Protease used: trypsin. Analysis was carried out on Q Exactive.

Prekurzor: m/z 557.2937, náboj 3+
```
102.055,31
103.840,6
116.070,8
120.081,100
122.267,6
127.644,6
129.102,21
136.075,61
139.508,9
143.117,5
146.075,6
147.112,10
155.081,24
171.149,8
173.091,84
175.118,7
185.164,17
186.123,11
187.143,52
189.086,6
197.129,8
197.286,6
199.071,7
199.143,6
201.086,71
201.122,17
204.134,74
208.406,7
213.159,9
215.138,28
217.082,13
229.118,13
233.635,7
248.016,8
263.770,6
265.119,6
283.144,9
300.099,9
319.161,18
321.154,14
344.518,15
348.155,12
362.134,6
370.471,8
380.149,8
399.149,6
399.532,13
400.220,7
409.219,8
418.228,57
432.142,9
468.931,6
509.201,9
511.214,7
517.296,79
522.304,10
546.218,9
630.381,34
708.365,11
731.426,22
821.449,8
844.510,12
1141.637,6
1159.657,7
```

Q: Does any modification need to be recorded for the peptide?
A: No modification to report.

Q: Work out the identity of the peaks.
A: imm(E) 102.055; imm(F) 120.081; y1-H2O 129.102; imm(Y) 136.075; y1 147.112; internal VV-CO 171.149; a2 173.091; internal VL-CO 185.164; y2-H2O 186.123; internal LT-CO 187.143; internal SE-CO 189.086; internal LT-H2O 197.129; internal SE-H2O 199.071; internal VV 199.143; b2 201.086; internal EV-CO 201.122; y2 204.134; internal VL 213.159; internal LT 215.138; internal SE 217.082; internal EV 229.118; y3 319.161; b3 348.155; y4-H2O 400.220; y4 418.228; b4 511.214; y5 517.296; y6 630.381; y7 731.426; y8 844.510; y11-H2O 1141.637; y11 1159.657

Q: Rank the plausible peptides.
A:
1. AEFYSEVLTIVVDGK | 99%